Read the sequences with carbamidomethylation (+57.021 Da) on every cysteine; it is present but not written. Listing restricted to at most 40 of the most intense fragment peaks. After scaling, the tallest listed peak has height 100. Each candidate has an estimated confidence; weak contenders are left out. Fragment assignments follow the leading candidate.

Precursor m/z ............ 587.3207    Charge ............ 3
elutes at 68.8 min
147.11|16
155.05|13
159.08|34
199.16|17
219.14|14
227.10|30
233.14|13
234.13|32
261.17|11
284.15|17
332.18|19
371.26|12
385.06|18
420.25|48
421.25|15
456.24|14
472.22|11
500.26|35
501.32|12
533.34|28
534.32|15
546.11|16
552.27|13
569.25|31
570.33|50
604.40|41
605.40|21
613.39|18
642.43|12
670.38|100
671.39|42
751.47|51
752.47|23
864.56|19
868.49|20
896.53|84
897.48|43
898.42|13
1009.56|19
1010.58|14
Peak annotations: 147.11 y1+ +K; 234.13 y2+ +S; 420.25 y3+ +W; 533.34 y4+ +L; 604.40 y5+ +A; 751.47 y6+ +F; 864.56 y7+ +L; 546.11 y9++ +PE; 371.26 b3+ +VRD; 500.26 b4+ +E; 613.39 b5+ +L; 670.38 b6+ +G; 896.53 b8+ +PE; 1009.56 b9+ +L; 642.43 a6+; 159.08 immonium W; 421.25 y3+ isotope; 501.32 b4+ isotope; 605.40 y5+ isotope; 671.39 b6+ isotope; 752.47 y6+ isotope; 897.48 b8+ isotope; 1010.58 b9+ isotope
Likeliest peptide: VRDELGPELFALWSK
P(correct): 0.99
Modifications: none
Elemental formula: C82H126N20O23
Calculated mass: 1758.9305 Da
Precursor mass error: +5.6 ppm
Backbone bonds with an ion: 11 of 14
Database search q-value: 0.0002
Organism: Trypanosoma brucei
Measured neutral mass: 1758.940 Da
Stretches of unproven order: V1-D3, P7-E8

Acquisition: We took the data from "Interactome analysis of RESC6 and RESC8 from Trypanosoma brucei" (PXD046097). The sample was prepared from Trypanosoma brucei. Digestion protease: trypsin. For these measurements the instrument was Orbitrap Fusion Lumos and fragmentation was done by HCD. Expect fragment mass errors of up to 0.5 m/z.